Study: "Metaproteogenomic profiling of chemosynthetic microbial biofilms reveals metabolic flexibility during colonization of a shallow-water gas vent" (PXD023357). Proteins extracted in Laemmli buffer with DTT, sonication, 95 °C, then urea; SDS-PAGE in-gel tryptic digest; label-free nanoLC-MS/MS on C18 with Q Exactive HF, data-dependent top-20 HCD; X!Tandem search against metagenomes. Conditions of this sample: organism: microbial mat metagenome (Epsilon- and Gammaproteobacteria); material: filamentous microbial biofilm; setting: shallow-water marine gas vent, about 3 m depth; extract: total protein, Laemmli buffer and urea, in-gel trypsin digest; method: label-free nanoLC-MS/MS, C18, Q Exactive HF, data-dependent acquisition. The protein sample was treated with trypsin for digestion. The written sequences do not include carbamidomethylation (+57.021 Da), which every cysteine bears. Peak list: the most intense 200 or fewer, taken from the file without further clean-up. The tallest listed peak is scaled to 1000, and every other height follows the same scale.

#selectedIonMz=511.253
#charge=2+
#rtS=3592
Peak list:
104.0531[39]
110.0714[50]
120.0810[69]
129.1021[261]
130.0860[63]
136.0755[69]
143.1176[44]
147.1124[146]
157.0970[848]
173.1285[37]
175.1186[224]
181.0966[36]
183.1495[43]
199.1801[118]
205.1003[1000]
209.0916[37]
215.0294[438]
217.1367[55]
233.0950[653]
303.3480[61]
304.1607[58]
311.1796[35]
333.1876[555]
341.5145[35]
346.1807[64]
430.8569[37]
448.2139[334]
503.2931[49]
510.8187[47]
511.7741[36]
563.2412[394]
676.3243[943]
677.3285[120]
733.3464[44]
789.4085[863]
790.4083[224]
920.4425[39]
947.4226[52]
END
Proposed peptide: TMILDDGTR (confidence 99%)
Bond coverage: 7 of 8; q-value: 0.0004; Observed mass: 1020.491 Da
Interpreted peaks: Imm-M 104.0531 | y_1 175.1186 | a_2 205.1003 | b_2 233.0950 | y_3 333.1876 | b_3 346.1807 | y_4 448.2139 | y_5 563.2412 | y_6 676.3243 | y_6 isotope 677.3285 | y_7 789.4085 | y_7 isotope 790.4083 | y_8 920.4425